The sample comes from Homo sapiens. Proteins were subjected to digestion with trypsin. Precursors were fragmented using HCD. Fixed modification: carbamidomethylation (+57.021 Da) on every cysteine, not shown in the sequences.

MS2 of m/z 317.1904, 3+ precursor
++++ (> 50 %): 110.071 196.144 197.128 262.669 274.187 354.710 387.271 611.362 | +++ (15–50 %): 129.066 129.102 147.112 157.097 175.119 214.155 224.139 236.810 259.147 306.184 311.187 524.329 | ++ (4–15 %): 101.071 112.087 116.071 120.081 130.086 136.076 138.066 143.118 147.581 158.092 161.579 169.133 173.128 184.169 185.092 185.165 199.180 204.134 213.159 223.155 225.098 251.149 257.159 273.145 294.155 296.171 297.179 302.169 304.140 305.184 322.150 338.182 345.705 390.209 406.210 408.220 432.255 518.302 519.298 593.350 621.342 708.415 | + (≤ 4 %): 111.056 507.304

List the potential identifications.
QIPSHIVR (confident)

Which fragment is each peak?
175.119: y1; 274.187: y2; 387.271: y3; 524.329: y4; 262.669: y4++; 611.362: y5; 306.184: y5++; 708.415: y6; 354.710: y6++; 236.810: y6+++; 158.092: y1-NH3; 257.159: y2-NH3; 507.304: y4-NH3; 593.350: y5-H2O; 297.179: y5-H2O++; 345.705: y6-H2O++; 224.139: b2-H2O; 408.220: b4-H2O; 273.145: b5-H2O++; 101.071: a1; 214.155: a2; 311.187: p-H2O+++; 157.097: int. PS-CO; 185.092: int. PS; 185.165: int. IV-CO; 213.159: int. IV; 223.155: int. HI-CO; 225.098: int. SH; 251.149: int. HI; 304.140: int. PSH-H2O; 322.150: int. PSH; 338.182: int. SHI; 110.071: Imm-H; 112.087: Imm-R-NH3